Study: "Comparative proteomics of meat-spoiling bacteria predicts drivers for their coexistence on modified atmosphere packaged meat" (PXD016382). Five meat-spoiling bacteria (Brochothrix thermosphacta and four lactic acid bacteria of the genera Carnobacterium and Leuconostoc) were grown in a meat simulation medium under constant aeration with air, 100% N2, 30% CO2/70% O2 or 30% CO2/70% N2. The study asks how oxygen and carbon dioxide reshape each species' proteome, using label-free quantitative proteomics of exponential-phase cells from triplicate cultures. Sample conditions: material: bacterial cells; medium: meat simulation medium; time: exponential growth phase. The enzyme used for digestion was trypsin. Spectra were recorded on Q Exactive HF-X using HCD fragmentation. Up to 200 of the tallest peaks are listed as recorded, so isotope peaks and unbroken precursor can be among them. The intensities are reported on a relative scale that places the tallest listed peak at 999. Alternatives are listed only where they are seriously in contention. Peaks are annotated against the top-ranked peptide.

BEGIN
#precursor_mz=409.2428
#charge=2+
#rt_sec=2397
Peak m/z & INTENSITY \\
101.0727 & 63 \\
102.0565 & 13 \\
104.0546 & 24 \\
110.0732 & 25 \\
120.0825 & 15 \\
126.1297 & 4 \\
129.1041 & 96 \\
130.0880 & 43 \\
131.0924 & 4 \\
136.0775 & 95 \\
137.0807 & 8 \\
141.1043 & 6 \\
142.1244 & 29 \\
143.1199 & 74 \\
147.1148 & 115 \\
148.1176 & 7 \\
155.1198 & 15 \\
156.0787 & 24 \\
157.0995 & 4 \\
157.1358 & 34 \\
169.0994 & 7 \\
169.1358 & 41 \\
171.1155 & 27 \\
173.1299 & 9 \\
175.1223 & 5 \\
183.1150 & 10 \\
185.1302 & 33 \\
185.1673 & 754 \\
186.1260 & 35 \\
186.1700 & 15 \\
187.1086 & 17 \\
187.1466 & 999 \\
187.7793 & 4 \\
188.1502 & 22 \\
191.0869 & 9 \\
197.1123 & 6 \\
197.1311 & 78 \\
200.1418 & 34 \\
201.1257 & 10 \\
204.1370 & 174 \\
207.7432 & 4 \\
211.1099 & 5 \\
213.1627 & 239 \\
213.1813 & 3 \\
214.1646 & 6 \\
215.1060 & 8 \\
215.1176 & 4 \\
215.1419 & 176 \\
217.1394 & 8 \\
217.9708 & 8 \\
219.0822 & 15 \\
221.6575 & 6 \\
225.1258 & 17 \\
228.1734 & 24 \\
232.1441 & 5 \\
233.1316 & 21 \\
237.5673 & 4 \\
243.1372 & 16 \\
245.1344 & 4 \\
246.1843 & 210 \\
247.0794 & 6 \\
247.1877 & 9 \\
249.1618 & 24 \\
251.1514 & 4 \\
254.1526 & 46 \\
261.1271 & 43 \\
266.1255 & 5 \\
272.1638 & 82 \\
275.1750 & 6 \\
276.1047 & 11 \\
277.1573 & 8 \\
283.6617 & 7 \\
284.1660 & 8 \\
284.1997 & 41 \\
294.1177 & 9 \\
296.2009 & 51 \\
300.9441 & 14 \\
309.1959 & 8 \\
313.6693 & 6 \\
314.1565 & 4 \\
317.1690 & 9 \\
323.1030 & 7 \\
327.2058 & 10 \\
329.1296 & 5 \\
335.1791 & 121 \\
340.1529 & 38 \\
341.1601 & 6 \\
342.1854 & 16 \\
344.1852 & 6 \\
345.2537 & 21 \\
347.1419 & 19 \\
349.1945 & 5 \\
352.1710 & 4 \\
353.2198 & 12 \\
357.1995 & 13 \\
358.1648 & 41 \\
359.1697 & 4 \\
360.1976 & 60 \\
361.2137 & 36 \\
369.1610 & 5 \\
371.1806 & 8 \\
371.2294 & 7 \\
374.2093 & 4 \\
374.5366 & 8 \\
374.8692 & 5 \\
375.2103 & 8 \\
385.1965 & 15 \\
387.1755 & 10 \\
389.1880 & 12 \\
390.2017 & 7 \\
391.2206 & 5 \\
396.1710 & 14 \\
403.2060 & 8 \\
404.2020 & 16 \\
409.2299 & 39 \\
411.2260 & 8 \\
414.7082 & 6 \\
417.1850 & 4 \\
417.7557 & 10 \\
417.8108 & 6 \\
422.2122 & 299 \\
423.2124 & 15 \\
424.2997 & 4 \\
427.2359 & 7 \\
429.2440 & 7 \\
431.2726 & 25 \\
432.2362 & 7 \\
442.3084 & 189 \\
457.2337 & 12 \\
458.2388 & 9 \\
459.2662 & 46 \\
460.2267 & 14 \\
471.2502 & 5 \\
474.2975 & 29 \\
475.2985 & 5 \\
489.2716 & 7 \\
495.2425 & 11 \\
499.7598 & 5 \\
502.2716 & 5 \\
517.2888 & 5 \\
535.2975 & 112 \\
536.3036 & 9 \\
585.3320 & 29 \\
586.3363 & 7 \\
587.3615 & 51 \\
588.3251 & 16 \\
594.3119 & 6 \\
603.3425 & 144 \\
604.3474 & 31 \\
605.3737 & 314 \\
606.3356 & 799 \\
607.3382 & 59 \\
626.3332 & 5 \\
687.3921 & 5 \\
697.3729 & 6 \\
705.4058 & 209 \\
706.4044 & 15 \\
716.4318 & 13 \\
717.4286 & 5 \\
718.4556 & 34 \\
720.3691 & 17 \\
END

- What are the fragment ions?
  {"102.06": "imm E", "129.10": "y(1)-H2O", "130.09": "y(1)-NH3", "131.09": "y(1)-NH3 M+1", "147.11": "y(1)", "148.12": "y(1) M+1", "187.15": "a(2)", "188.15": "a(2) M+1", "197.13": "b(2)-H2O", "215.14": "b(2)", "228.17": "y(2)-H2O", "246.18": "y(2)", "247.19": "y(2) M+1", "340.15": "int EID-H2O", "344.19": "b(3)", "358.16": "int EID", "359.17": "int EID M+1", "361.21": "y(3)", "457.23": "int EIDV", "471.25": "int IEID", "474.30": "y(4)", "475.30": "y(4) M+1", "585.33": "y(5)-H2O", "586.34": "y(5)-H2O M+1", "603.34": "y(5)", "604.35": "y(5) M+1", "716.43": "y(6)", "717.43": "y(6) M+1"}

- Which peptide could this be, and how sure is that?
  TIEIDVK - high
Likely interfering peptide: IVAISMGK/2 at m/z 409.75, with y(2) 204.14, b(2) 213.16, b(3) 284.20, y(3) 335.18, y(4) 422.21, y(5) 535.30, y(6) 606.34, y(7) 705.41